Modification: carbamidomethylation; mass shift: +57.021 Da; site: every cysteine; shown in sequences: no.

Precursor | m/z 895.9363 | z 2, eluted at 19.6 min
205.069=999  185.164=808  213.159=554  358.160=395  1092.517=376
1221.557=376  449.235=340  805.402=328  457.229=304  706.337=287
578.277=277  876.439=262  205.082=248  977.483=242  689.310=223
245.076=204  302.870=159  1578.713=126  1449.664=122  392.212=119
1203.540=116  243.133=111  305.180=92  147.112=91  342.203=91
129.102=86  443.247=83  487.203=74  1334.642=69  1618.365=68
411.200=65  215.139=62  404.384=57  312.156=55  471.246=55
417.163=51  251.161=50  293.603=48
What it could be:
1. VIEDLEDTAVQEGSSAK - 0.99
Elemental formula: C74H123N19O32
Mass error: -0.1 ppm
Matched intensity: 77%
Bonds covered: 14 of 16
From protein: Obscurin (Obscn, A2AAJ9)
Matched peaks:
205.069=999(?)  185.164=808(a_2+)  213.159=554(b_2+)  358.160=395(internal IED)  1092.517=376(y_11+)
1221.557=376(y_12+)  449.235=340(y_5+)  805.402=328(y_8+)  457.229=304(b_4+)  706.337=287(y_7+)
578.277=277(y_6+)  876.439=262(y_9+)  205.082=248(?)  977.483=242(y_10+)  689.310=223(y_7-NH3+)
245.076=204(internal ED)  302.870=159(?)  1578.713=126(y_15+)  1449.664=122(y_14+)  392.212=119(y_4+)
1203.540=116(y_12-H2O+)  243.133=111(internal IE)  305.180=92(y_3+)  147.112=91(y_1+)  342.203=91(b_3+)
129.102=86(y_1-H2O+)  443.247=83(?)  487.203=74(internal EDLE)  1334.642=69(y_13+)  1618.365=68(?)
411.200=65(?)  215.139=62(internal IE-CO)  404.384=57(?)  312.156=55(?)  471.246=55(internal IEDL)
417.163=51(internal EDTA)  251.161=50(?)  293.603=48(?)

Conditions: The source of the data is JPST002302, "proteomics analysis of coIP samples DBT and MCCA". The analysed material came from Mus musculus. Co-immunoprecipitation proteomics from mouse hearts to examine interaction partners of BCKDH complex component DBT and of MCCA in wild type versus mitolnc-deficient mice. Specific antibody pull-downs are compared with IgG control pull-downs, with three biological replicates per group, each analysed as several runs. Sample conditions: genotype: wild type; treatment: IgG control pull-down. Proteins were digested with trypsin. Tandem mass spectra were obtained on Q Exactive by means of HCD fragmentation.